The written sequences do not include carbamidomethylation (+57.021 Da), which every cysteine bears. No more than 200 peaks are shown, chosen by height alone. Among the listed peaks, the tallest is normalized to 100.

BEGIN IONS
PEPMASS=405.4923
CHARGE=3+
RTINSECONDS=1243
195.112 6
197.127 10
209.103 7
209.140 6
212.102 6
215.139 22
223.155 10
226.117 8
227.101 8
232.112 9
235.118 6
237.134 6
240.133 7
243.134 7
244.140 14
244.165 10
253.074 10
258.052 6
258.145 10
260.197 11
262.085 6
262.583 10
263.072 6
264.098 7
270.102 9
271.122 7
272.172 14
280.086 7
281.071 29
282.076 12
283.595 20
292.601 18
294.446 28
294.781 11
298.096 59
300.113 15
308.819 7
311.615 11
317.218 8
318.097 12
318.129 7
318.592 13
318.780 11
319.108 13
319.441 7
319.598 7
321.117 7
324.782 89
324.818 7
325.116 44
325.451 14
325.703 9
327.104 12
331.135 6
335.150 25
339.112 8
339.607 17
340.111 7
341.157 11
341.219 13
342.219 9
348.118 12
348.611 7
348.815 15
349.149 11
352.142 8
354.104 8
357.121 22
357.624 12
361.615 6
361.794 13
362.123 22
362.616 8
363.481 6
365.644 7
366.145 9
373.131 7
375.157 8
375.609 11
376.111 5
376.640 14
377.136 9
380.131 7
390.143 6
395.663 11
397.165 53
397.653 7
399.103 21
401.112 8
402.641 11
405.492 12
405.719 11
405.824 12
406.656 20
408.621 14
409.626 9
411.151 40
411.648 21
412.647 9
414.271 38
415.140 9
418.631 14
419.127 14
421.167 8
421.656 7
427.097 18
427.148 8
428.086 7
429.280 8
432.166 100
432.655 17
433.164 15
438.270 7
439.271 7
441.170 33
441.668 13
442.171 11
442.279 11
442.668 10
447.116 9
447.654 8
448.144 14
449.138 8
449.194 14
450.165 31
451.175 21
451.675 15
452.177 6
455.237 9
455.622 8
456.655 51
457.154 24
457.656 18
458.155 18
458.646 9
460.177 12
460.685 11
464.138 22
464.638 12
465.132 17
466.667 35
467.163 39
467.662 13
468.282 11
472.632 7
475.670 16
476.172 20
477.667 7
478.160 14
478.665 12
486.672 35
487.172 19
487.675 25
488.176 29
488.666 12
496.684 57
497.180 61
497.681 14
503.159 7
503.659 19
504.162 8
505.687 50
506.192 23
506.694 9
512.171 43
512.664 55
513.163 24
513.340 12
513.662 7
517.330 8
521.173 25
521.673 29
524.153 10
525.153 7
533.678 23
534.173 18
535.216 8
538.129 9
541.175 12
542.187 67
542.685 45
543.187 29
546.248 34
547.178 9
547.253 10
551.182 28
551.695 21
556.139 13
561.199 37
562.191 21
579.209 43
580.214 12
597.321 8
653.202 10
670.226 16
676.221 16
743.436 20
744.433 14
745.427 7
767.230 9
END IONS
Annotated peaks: {"335.150": "y2+ +CR", "449.194": "y3+ +N", "546.248": "y4+ +P", "357.121": "y5++ +E[+37.9469]", "486.672": "y7++ +CV", "324.782": "y7+++", "243.134": "b2+ +LE", "318.129": "y2-NH3+", "432.166": "y3-NH3+", "348.118": "y5-H2O++", "348.611": "y5-NH3++", "397.653": "y6-H2O++", "477.667": "y7-H2O++", "478.160": "y7-NH3++", "542.187": "y8-H2O++", "215.139": "a2+", "405.492": "parent+++", "325.116": "y7+++ isotope", "325.451": "y7+++ 2nd isotope", "357.624": "y5++ isotope", "405.824": "parent+++ isotope", "478.665": "y7-NH3++ isotope", "487.172": "y7++ isotope", "542.685": "y8-H2O++ isotope", "543.187": "y8-H2O++ 2nd isotope", "547.253": "y4+ isotope"}
Likeliest peptide: LECVEPNCR and a calcium ion in place of two protons (+37.947 Da), position not fixed by the fragments
Match confidence: 90%

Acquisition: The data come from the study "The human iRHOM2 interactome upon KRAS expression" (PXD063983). Organism of origin: Homo sapiens. Recorded for this sample: material: cells (anti-HA immunoprecipitate); genotype: HA-iRhom2 wild type; treatment: KRAS G12V expression; medium: DMEM high glucose with 10% FBS; extract: anti-HA pull-down, on-bead tryptic digest. Enzyme: trypsin. Fragmentation: HCD; instrument: Q Exactive.